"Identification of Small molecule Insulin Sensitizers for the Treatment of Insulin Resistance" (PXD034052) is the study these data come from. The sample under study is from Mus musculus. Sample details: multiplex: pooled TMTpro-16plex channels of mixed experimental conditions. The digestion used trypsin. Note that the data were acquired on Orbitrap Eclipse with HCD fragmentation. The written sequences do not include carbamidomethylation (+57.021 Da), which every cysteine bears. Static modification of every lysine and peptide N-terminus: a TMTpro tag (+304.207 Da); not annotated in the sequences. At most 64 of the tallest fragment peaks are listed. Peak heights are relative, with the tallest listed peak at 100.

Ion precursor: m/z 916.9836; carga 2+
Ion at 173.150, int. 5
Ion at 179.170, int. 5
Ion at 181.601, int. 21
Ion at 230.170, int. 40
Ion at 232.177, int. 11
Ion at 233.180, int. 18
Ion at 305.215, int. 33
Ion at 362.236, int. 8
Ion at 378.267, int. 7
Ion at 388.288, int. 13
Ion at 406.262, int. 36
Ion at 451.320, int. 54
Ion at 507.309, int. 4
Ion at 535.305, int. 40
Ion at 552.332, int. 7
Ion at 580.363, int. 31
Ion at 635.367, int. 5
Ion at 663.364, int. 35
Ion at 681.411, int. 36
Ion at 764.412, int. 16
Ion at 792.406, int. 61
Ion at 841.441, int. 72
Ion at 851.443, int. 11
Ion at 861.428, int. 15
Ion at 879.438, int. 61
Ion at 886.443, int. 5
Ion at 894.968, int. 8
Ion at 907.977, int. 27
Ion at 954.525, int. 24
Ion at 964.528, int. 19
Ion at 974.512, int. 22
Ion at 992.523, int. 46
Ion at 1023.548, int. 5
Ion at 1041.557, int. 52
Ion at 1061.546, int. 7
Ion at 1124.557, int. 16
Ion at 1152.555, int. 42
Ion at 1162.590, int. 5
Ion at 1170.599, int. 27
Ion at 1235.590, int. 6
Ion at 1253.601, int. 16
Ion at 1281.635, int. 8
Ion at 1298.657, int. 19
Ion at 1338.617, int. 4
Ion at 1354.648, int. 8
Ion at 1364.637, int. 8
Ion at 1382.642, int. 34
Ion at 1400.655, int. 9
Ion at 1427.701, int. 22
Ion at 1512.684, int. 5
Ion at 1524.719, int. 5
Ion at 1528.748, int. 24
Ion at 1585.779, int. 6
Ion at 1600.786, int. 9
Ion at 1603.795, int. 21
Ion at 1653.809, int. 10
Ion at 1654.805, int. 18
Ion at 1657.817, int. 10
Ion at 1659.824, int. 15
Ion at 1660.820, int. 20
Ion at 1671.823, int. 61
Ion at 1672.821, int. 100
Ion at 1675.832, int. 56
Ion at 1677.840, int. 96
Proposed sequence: TEQESLCTEK (0.99)
Mods: only the fixed ones
Error: +2.4 ppm
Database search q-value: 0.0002
Species: Mus musculus
Stretches of unproven order: none
Peak annotations: intact tag at 305.22; a1 at 378.27; b1 at 406.26; y1 at 451.32; a2 at 507.31; b2 at 535.31; y2 at 580.36; a3 at 635.37; b3 at 663.36; y3 at 681.41; a4 at 764.41; b4 at 792.41; y4 at 841.44; a5 at 851.44; b5-H2O at 861.43; b5 at 879.44; prec-H2O^2+ at 907.98; y5 at 954.53; a6 at 964.53; b6-H2O at 974.51; b6 at 992.52; y6-H2O at 1023.55; y6 at 1041.56; a7 at 1124.56; b7 at 1152.56; y7 at 1170.60; b8-H2O at 1235.59; b8 at 1253.60; y8-NH3 at 1281.64; y8 at 1298.66; a9 at 1354.65; b9-H2O at 1364.64; b9 at 1382.64; y9 at 1427.70